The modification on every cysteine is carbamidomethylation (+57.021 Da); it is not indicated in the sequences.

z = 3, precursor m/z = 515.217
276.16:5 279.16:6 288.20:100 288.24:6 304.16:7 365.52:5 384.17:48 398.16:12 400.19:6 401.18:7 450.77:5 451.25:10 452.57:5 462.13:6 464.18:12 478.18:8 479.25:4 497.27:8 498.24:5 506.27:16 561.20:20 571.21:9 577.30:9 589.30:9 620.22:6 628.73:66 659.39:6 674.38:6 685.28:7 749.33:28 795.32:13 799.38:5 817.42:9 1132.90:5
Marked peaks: 288.20: y2, 398.16: b6²⁺, 401.18: b3, 478.18: b7²⁺, 561.20: b4, 571.21: b9²⁺, 589.30: y5, 620.22: b10-NH3²⁺, 628.73: b10²⁺, 749.33: y6, 795.32: b6
Possible identities:
  RDECPHCGEDIR [0.99]
Elemental formula: C59H94N22O23S2 | Calculated monoisotopic mass: 1542.6304 Da | Intensity explained: 58% | Cleavages seen: 6 of 11 | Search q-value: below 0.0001 | Observed mass: 1542.629 Da

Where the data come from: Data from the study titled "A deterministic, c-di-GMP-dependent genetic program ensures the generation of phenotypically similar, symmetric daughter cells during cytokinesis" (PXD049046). Taxon: Myxococcus xanthus. Digestion of the proteins employed trypsin. The spectra come from Orbitrap Exploris 480, and fragmentation was by HCD.